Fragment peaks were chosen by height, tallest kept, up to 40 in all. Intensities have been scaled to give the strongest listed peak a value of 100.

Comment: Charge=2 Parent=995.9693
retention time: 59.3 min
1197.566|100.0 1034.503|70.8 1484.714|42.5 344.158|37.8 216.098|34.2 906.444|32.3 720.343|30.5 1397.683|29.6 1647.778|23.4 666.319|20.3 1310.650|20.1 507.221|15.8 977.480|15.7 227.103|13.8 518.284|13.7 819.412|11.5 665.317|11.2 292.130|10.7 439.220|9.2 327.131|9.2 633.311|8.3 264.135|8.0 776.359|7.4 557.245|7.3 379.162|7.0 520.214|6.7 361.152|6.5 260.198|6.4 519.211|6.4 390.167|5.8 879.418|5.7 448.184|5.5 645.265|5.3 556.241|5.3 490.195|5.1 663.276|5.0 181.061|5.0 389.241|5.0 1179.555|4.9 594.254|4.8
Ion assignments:
- 260.20: y2 +LK
- 389.24: y3 +E
- 518.28: y4 +E
- 633.31: y5 +D
- 720.34: y6 +S
- 819.41: y7 +V
- 906.44: y8 +S
- 977.48: y9 +A
- 1034.50: y10 +G
- 1197.57: y11 +Y
- 1310.65: y12 +I
- 1397.68: y13 +S
- 1484.71: y14 +S
- 1647.78: y15 +Y
- 216.10: b2 +SQ
- 344.16: b3 +Q
- 507.22: b4 +Y
- 594.25: b5 +S
- 1179.56: y11-H2O
- 879.42: y16-H2O++
- 327.13: b3-NH3
- 490.20: b4-NH3
- 663.28: b6-H2O
- 776.36: b7-H2O
- 264.14: int(QY-CO)
- 292.13: int(QY)
- 361.15: int(QYS-H2O)
- 379.16: int(QYS)
Peptide matches:
#1 SQQYSSIYGASVSDEELK (high, 99%)
Modified residues: none
Error: +3.7 ppm
Bonds covered: 15 of 17
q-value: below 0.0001
Protein: Coiled-coil-helix-coiled-coil-helix domain containing 3 (Chchd3, G3HH22)
Position in protein: 46-63
Taxon: Cricetulus griseus
Neutral mass: 1989.924 Da
Order taken from the database: S1-Q2, L17-K18

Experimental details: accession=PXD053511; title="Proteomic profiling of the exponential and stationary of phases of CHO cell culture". organism=Cricetulus griseus. The sample: strain: CHO-K1GS (non-antibody producing); material: cell pellet; medium: CD FortiCHO with 4 mM L-glutamine; treatment: cycloheximide before harvest; dose: 100 µg/ml for 5 min; time: 96 h (exponential phase). The protease used was trypsin. Spectra were recorded on Orbitrap Eclipse using HCD fragmentation.